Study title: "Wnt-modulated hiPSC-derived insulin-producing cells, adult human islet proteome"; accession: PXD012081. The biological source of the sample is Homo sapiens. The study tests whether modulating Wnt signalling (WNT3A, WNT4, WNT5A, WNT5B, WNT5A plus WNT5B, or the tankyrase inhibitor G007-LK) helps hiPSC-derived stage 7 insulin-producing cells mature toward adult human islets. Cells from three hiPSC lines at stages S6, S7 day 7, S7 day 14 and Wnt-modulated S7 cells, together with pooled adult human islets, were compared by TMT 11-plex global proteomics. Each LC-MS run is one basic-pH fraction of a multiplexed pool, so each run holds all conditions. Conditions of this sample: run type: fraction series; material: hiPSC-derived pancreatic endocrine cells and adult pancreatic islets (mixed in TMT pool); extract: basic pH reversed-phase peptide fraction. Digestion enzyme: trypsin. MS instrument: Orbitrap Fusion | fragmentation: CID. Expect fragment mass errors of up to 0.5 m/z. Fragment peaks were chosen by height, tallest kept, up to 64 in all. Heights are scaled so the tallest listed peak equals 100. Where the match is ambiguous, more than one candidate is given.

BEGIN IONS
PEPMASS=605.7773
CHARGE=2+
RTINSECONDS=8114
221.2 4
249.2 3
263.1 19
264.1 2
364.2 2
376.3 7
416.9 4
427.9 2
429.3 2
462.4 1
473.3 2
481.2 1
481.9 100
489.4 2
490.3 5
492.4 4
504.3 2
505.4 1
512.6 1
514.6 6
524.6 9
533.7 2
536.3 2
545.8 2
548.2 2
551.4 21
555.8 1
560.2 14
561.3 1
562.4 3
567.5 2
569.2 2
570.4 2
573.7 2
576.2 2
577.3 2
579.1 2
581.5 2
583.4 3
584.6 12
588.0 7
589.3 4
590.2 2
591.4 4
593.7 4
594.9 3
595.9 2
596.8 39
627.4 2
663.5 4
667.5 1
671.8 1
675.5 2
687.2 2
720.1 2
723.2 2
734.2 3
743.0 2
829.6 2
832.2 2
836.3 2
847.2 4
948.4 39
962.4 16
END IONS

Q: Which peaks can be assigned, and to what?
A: 596.8 p-18^2+; 948.4 b5; 263.1 y2; 524.6 b2 or y4; 847.2 b4; 364.2 y3

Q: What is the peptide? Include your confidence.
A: [+229.1629]-FM[+15.9949]YC[+57.0215]TPF, probability 0.90

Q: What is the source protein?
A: Dedicator of cytokinesis protein 7 (DOCK7, Q96N67), residues 1941 to 1947.

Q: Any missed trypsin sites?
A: None present.